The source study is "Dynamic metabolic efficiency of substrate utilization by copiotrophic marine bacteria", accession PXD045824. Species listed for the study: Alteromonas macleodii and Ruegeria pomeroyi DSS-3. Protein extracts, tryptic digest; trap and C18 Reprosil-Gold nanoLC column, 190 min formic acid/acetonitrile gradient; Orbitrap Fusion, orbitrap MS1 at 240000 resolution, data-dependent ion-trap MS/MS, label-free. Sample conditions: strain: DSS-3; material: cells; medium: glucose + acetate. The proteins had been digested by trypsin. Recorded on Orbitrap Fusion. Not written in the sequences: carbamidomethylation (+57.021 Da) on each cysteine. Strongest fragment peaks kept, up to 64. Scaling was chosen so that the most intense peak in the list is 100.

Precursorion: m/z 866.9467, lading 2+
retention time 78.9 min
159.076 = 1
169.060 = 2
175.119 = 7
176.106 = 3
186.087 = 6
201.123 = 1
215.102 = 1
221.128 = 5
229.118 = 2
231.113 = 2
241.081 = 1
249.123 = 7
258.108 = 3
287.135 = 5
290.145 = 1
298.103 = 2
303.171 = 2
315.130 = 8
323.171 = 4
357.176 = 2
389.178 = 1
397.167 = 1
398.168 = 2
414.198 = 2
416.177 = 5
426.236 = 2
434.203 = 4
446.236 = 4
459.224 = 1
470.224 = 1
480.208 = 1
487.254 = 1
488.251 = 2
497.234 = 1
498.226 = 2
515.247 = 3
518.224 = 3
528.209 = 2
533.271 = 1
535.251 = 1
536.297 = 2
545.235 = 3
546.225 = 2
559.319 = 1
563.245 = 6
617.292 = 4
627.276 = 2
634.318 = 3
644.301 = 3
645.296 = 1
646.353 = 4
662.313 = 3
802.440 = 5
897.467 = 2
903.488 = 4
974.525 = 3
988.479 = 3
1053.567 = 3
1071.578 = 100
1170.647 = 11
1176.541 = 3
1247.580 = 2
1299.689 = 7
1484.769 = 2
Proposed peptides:
  FTGQEVPATGVSIGVDR, probability 99%
Molecular formula: C75H121N21O26 | Calculated mass: 1731.8792 Da | Bond coverage: 13 of 16 | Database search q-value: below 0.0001 | Taxon: Ruegeria pomeroyi | Observed mass: 1731.879 Da
Annotation:
mz,ion
159.076,internal-TG
175.119,y1
186.087,internal-GQ
201.123,internal-SI
215.102,internal-VD
221.128,a2
229.118,internal-EV
231.113,b2-18
249.123,b2
258.108,internal-QE
287.135,internal-TGQ
290.145,y2
315.130,internal-GQE
357.176,internal-QEV
414.198,internal-GQEV
416.177,internal-TGQE
426.236,internal-PATGV
434.203,b4
446.236,y4
535.251,a5
536.297,y11^2
545.235,b5-18
559.319,y5
563.245,b5
634.318,a6
644.301,b6-18
646.353,y6
662.313,b6
802.440,y8
903.488,y9
974.525,y10
988.479,b10
1053.567,y11-18
1071.578,y11
1170.647,y12
1299.689,y13
1484.769,y15